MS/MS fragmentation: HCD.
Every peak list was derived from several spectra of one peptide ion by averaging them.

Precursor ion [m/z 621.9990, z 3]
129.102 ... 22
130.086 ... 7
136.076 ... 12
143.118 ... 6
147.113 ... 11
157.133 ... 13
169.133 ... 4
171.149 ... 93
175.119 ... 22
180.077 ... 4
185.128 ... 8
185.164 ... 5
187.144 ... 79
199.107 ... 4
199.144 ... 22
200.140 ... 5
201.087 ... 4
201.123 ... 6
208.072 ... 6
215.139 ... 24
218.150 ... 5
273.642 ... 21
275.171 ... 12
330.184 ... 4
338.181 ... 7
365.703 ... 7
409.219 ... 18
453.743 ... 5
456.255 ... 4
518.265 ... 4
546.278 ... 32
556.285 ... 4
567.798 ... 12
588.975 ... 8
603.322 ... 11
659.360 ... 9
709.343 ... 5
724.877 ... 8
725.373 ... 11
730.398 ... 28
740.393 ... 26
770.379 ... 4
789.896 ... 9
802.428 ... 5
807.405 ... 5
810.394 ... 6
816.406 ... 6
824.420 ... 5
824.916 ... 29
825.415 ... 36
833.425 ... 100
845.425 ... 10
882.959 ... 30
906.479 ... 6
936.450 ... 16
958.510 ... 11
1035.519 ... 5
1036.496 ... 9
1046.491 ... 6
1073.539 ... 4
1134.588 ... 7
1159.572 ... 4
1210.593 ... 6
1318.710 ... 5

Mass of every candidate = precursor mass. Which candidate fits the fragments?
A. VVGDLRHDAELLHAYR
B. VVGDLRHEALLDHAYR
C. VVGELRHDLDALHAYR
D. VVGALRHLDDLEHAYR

Best fit: C
Matched b and y ions: 13 for A, 13 for B, 23 for C and 10 for D.

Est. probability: 99%
Annotated peaks: 833.425 [y14(2+)], 171.149 [a2], 825.415 [y14-NH3(2+)+i], 546.278 [y4], 882.959 [y15(2+)], 824.916 [y14-NH3(2+)], 730.398 [y6], 740.393 [y12(2+)], 175.119 [y1], 199.144 [b2], 273.642 [y4(2+)], 409.219 [y3], 157.133 [int(AL-CO)], 567.798 [b10(2+)], 136.076 [immonium Y], 958.510 [y8], 603.322 [b11(2+)], 845.425 [y7], 659.360 [y5], 185.128 [int(AL)], 588.975 [y15(3+)], 365.703 [y6(2+)], 1134.588 [b10], 338.181 [y2], 906.479 [b8], 1210.593 [y10], 453.743 [b8(2+)], 1318.710 [b12], 824.420 [y14-H2O(2+)], 456.255 [int(GELR)], 330.184 [y5(2+)], 1073.539 [y9]